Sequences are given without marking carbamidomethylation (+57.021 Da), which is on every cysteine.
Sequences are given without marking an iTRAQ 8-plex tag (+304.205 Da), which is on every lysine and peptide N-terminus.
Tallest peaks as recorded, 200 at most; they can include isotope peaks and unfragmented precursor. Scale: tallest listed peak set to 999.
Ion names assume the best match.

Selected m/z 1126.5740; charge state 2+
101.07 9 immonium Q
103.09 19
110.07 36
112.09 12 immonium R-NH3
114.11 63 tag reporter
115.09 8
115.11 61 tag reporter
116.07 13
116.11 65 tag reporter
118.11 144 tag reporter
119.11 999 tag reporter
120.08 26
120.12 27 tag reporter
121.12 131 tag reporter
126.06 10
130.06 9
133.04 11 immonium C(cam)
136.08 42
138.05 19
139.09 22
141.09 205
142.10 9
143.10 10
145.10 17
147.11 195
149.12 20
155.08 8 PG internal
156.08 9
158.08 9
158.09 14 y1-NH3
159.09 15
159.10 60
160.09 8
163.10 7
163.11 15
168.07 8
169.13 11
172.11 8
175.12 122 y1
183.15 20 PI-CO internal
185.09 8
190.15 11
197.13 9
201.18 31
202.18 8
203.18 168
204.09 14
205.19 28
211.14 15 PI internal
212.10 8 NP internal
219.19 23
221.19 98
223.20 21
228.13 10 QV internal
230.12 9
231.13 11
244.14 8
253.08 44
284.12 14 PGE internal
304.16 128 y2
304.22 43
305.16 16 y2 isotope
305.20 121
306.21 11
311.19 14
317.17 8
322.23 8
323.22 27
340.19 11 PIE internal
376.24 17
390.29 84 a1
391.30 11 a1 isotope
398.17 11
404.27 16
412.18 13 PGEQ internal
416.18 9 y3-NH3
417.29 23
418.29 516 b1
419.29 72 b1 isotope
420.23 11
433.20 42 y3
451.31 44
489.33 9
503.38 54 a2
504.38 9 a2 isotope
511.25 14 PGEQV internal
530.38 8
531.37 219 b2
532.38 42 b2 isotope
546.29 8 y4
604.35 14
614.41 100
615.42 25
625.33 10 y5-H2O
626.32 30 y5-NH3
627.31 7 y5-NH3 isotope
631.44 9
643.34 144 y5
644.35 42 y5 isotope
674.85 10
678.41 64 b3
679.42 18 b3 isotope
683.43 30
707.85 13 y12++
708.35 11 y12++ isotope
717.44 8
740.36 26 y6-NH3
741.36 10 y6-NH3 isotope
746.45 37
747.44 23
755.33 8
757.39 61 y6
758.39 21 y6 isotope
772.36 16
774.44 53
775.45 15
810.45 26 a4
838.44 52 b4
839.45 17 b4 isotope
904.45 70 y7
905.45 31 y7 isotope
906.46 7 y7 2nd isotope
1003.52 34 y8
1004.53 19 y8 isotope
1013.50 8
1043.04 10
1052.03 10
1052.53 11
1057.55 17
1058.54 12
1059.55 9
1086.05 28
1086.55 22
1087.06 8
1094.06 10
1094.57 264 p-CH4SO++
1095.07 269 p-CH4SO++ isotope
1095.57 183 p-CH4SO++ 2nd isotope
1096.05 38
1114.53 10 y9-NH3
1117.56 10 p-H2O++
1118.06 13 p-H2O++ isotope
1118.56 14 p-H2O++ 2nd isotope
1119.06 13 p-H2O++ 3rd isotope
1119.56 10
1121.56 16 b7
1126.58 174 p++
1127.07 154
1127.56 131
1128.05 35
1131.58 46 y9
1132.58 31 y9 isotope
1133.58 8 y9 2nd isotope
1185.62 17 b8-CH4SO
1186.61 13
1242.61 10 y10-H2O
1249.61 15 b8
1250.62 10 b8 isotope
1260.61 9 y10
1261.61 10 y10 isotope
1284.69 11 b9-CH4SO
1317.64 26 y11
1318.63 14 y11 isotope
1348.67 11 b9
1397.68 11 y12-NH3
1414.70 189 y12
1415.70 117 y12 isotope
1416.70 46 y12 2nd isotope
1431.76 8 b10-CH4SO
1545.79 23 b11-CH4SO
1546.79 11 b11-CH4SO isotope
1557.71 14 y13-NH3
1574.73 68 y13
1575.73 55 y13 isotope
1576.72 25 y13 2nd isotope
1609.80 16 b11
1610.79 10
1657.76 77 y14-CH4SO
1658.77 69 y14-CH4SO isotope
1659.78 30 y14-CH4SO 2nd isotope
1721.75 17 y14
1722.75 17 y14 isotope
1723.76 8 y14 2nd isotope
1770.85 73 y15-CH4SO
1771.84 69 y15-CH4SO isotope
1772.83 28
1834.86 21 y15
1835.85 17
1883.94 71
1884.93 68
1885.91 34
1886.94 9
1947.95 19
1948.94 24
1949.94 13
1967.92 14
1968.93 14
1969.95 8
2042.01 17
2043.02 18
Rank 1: LLM[Oxidation]CPGEQVFNPIEER (very high, 99%)
Calculated mass: 2251.1284 Da | Matched intensity: 67% | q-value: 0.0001 | Protein: Chitin-binding type-2 domain-containing protein (C7M84_001324, A0A3R7MLF6) | Protein positions: 213-228 | Taxon: Penaeus vannamei | Order not fixed by the main ion series: none

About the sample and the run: organism=Penaeus vannamei. The sample: material: hepatopancreas; treatment: white spot syndrome virus infection; time: 12 h post infection. Proteins were proteolysed with trypsin. Source instrument: Q Exactive HF.